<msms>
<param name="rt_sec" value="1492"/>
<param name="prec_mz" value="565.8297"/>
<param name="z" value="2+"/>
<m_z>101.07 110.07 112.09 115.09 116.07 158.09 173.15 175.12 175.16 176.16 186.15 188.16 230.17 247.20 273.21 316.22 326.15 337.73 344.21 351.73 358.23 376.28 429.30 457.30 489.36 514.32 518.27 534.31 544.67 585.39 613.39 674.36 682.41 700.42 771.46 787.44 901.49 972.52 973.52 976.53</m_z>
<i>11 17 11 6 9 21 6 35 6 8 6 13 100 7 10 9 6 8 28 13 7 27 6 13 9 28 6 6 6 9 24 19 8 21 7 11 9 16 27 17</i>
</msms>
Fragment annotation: 101.07 -> imm(Q), 112.09 -> imm(R-NH3), 158.09 -> y_1-NH3, 175.12 -> y_1, 230.17 -> intact tag, 316.22 -> a_1, 344.21 -> b_1, 429.30 -> a_2, 457.30 -> b_2, 514.32 -> b_3, 518.27 -> y_5, 585.39 -> a_4, 613.39 -> b_4, 674.36 -> y_7, 682.41 -> b_5-H2O, 700.42 -> b_5, 771.46 -> b_6, 787.44 -> y_8
Best match: [TMT6plex]-NLGVSAQGR
Confidence: 0.99
Intensity explained: 61%
Bonds covered: 7 of 8

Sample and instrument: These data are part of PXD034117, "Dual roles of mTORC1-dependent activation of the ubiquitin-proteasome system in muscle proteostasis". The sample was sourced from Mus musculus. The peptides come from proteins digested with trypsin. What were the spectra measured on? Q Exactive HF.